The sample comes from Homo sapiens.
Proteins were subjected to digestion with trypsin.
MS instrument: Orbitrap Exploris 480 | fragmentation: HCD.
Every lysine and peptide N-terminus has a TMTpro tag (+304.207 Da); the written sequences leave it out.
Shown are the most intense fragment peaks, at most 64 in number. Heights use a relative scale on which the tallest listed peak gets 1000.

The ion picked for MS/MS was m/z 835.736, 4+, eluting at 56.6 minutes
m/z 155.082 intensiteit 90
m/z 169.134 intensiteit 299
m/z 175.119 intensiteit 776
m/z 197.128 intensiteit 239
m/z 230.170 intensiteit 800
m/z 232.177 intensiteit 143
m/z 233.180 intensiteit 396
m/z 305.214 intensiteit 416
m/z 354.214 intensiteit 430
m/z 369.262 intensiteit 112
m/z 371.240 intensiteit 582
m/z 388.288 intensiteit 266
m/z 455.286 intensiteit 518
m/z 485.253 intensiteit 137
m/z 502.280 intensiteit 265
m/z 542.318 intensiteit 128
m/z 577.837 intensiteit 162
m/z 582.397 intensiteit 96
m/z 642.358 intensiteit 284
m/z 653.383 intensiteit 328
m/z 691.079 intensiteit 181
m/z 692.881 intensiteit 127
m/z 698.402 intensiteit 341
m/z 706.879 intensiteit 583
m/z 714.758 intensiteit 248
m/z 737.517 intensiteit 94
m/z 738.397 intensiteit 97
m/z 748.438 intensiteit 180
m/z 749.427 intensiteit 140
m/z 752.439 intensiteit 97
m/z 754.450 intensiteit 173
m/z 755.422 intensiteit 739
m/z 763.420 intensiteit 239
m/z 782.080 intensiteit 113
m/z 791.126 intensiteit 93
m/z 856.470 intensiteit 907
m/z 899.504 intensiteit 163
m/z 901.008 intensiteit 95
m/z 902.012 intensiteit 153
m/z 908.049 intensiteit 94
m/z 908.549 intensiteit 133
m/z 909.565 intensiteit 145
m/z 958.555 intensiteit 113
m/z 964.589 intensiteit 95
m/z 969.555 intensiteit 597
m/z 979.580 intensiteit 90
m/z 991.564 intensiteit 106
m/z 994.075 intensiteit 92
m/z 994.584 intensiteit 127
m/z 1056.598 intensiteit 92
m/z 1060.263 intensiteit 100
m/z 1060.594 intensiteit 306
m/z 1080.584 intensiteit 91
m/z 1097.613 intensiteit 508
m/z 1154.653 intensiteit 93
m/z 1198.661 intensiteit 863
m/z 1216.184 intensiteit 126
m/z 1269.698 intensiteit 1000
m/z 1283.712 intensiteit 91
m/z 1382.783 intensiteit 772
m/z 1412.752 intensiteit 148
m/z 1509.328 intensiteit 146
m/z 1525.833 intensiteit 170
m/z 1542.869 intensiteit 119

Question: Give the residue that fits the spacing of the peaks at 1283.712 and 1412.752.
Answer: The difference is 129.040, which corresponds to glutamate (E), residue mass 129.043.

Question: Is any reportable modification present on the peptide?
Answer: Negative.

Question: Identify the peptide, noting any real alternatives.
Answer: KGDSSAEELKLATQLTGPVMPVR
Est. probability: 0.99

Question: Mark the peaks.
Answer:
| m/z | ion |
|---|---|
| 175.119 | y1+ +R |
| 371.240 | y3+ +PV |
| 502.280 | y4+ +M |
| 698.402 | y6+ +PV |
| 755.422 | y7+ +G |
| 856.470 | y8+ +T |
| 969.555 | y9+ +L |
| 1097.613 | y10+ +Q |
| 1198.661 | y11+ +T |
| 1269.698 | y12+ +A |
| 1382.783 | y13+ +L |
| 908.049 | y14++ +K |
| 964.589 | y15++ +L |
| 1216.184 | y20++ |
| 737.517 | b1+ +K |
| 369.262 | b1++ |
| 909.565 | b3+ +GD |
| 455.286 | b3++ |
| 542.318 | b5++ +SS |
| 577.837 | b6++ +A |
| 1283.712 | b7+ +E |
| 642.358 | b7++ |
| 1412.752 | b8+ +E |
| 706.879 | b8++ |
| 1525.833 | b9+ +L |
| 763.420 | b9++ |
| 979.580 | b10++ +K |
| 653.383 | b10+++ |
| 691.079 | b11+++ +L |
| 714.758 | b12+++ +A |
| 748.438 | b13+++ +T |
| 791.126 | b14+++ +Q |
| 354.214 | y3-NH3+ |
| 485.253 | y4-NH3+ |
| 738.397 | y7-NH3+ |
| 1080.584 | y10-NH3+ |
| 155.082 | internal GP |
| 169.134 | internal PV-CO |
| 197.128 | internal PV |
| 305.214 | cleaved tag |
| 908.549 | y14++ isotope |

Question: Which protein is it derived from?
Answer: Large ribosomal subunit protein eL13 (RPL13, P26373), residues 136 to 158.

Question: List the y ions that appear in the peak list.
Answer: y1, y3, y4, y6, y7, y8, y9, y10, y11, y12, y13, y14, y15 and y20.